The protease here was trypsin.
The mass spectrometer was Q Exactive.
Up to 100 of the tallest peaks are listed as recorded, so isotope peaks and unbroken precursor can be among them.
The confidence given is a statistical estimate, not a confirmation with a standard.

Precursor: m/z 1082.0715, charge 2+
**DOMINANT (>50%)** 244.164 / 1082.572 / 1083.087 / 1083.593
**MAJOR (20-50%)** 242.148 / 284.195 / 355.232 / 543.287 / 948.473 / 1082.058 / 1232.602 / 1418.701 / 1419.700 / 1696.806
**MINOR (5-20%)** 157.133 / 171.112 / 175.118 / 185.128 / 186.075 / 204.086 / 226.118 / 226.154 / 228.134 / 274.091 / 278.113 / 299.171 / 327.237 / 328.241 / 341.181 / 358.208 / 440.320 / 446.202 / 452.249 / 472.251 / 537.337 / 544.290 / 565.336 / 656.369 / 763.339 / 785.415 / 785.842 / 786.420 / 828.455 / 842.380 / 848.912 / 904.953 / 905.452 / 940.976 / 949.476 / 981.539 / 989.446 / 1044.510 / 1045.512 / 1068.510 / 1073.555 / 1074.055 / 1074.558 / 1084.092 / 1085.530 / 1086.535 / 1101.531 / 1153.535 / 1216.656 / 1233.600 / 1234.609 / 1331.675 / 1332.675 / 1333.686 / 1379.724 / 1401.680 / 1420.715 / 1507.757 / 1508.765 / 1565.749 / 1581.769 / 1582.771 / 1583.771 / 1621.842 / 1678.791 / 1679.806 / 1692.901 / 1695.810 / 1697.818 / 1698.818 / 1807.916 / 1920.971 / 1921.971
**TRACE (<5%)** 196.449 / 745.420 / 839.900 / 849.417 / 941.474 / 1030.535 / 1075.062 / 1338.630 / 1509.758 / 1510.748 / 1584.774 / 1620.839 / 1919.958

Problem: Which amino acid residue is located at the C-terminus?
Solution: K, that is, lysine.

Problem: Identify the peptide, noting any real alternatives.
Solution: LGLALNYSVFHYEIANNPK (confidence 0.90)

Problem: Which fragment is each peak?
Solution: 157.133 (internal LA-CO), 171.112 (b2), 185.128 (internal LA), 226.154 (y2-H2O), 228.134 (internal LN), 242.148 (internal GLA), 244.164 (y2), 278.113 (internal NY), 284.195 (b3), 299.171 (internal ALN), 327.237 (a4), 328.241 (a4 M+1), 341.181 (y3-NH3), 355.232 (b4), 358.208 (y3), 472.251 (y4), 543.287 (y5), 544.290 (y5 M+1), 565.336 (b6-NH3), 656.369 (y6), 745.420 (b7), 785.415 (y7), 786.420 (y7 M+1), 839.900 (y14-NH3 2+), 904.953 (y15 2+), 905.452 (y15 2+ M+1), 948.473 (y8), 949.476 (y8 M+1), 1068.510 (y9-NH3), 1073.555 (prec-NH3 2+), 1074.055 (prec-NH3 2+ M+1), 1074.558 (prec-NH3 2+ M+2), 1075.062 (prec-NH3 2+ M+3), 1082.058 (prec 2+), 1085.530 (y9), 1086.535 (y9 M+1), 1232.602 (y10), 1233.600 (y10 M+1), 1234.609 (y10 M+2), 1331.675 (y11), 1332.675 (y11 M+1), 1333.686 (y11 M+2), 1401.680 (y12-NH3), 1418.701 (y12), 1419.700 (y12 M+1), 1420.715 (y12 M+2), 1507.757 (b13), 1508.765 (b13 M+1), 1509.758 (b13 M+2), 1581.769 (y13), 1582.771 (y13 M+1), 1583.771 (y13 M+2), 1584.774 (y13 M+3), 1620.839 (b14), 1621.842 (b14 M+1), 1678.791 (y14-NH3), 1679.806 (y14-NH3 M+1), 1695.810 (y14), 1696.806 (y14 M+1), 1697.818 (y14 M+2), 1698.818 (y14 M+3), 1919.958 (b17), 1920.971 (b17 M+1), 1921.971 (b17 M+2)

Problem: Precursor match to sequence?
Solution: Theoretical m/z = 1082.0653, thus error = +5.7 ppm.

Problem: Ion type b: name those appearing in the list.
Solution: b2, b3, b4, b7, b13, b14 and b17.